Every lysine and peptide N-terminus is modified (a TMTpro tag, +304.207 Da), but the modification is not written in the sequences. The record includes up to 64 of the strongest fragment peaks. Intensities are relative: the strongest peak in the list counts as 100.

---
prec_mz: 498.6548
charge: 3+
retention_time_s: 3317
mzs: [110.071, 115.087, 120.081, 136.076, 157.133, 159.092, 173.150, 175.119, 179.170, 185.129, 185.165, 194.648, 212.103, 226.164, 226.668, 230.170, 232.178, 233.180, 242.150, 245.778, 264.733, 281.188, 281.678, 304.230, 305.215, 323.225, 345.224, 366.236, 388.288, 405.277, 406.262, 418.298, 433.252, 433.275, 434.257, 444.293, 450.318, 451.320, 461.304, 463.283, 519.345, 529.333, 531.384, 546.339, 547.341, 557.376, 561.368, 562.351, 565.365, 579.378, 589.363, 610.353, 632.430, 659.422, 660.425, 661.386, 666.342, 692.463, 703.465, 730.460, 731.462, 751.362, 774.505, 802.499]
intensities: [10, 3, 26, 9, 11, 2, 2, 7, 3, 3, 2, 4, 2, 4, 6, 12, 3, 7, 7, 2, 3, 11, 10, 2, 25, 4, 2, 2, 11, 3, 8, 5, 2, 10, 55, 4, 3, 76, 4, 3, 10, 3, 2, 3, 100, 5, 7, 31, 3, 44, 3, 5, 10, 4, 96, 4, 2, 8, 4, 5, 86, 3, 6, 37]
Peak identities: int. LA-CO = 157.133; int. LA = 185.129; y1^2+ = 226.164; int. LQ = 242.150; y2-NH3^2+ = 281.678; tag ion = 305.215; a1 = 406.262; b1 = 434.257; y1 = 451.320; a2 = 519.345; b2-H2O = 529.333; b2 = 547.341; y2-H2O = 561.368; y2-NH3 = 562.351; y2 = 579.378; a3 = 632.430; b3 = 660.425; y3 = 692.463; a4 = 703.465; b4 = 731.462; a5 = 774.505; b5 = 802.499
Sequences that fit:
- ELLAALQK (0.99)
Modified residues: only the fixed ones
Explained intensity: 75%
Bonds covered: 7 of 7
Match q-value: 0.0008
Source protein: Calcium homeostasis endoplasmic reticulum protein (CHERP, Q8IWX8)
Order not fixed by the main ion series: none

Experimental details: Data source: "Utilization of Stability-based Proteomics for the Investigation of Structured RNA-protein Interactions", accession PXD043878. The sample was prepared from Homo sapiens. Sample conditions: strain: LNCaP; material: nuclear lysate. The enzyme used for digestion was trypsin. Precursors were fragmented using HCD; instrument: Orbitrap Exploris 480.